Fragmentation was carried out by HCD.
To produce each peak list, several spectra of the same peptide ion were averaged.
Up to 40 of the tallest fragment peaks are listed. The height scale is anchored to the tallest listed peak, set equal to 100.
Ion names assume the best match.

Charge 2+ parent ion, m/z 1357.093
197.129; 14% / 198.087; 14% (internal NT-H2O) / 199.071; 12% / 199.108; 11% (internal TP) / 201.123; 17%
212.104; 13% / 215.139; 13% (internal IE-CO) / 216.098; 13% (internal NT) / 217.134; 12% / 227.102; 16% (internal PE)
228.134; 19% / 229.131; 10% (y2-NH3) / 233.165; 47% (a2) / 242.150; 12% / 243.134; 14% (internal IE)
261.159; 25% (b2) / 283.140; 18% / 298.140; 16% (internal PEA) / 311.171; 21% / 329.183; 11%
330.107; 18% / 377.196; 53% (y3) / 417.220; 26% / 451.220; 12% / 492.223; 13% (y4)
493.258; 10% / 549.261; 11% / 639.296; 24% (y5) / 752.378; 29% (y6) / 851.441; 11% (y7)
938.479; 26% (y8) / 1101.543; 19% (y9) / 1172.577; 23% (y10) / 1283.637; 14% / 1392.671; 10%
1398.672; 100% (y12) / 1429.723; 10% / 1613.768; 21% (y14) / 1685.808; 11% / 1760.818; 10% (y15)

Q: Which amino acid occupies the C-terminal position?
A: Arginine (R).

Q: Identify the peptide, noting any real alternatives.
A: FIEAM(+15.99)DDDFNTPEAYSVLFDMAR - confident

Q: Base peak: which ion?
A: The signal at m/z 1398.672 corresponds to y12, namely the last 12 residues (PEAYSVLFDMAR), charge 1+.

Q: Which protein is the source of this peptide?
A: Cysteine--tRNA ligase (cysS, P21888), residues 342 to 364.

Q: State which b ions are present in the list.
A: b2.

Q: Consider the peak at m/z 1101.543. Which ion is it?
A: The peak at m/z 1101.543 belongs to y9, i.e. the last 9 residues (YSVLFDMAR), charge 1+.